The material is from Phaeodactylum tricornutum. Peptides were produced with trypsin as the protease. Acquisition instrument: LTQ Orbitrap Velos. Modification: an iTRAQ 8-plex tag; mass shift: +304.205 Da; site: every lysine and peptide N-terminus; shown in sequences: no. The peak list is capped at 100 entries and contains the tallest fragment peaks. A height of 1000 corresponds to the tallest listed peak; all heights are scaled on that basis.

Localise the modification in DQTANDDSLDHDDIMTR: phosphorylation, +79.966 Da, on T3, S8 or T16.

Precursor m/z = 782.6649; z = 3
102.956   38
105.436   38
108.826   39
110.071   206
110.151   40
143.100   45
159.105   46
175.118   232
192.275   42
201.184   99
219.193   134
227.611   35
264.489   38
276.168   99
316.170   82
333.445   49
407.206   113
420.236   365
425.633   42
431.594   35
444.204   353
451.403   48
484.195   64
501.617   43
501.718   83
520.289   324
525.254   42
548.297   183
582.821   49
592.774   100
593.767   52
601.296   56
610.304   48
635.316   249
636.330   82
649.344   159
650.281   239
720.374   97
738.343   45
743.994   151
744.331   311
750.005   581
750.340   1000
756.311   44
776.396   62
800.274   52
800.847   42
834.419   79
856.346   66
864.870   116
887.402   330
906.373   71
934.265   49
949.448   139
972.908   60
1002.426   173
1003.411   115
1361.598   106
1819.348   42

S8 is the modified position, so the peptide reads DQTANDDS(ph)LDHDDIMTR. ion(s): b3 at 649.344, b4 at 720.374 and b6 at 949.448 | fits: S8 | does not fit: T3. A modification at S8 accounts for y7^2 at 444.204, y4 at 520.289 and y7 at 887.402, whereas one at T16 does not.

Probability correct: 0.99
Labelled peaks: 175.118 y1, 276.168 y2, 407.206 y3, 520.289 y4, 635.316 y5, 750.340 y6, 887.402 y7, 444.204 y7^2, 1002.426 y8, 501.718 y8^2, 420.236 b1, 548.297 b2, 649.344 b3, 720.374 b4, 834.419 b5, 949.448 b6, 856.346 b12^2, 592.774 y10-H3PO4^2, 650.281 y11-H3PO4^2, 1361.598 b10-H3PO4, 864.870 b13-H3PO4^2, 750.005 precursor-H3PO4^3, 110.071 immonium H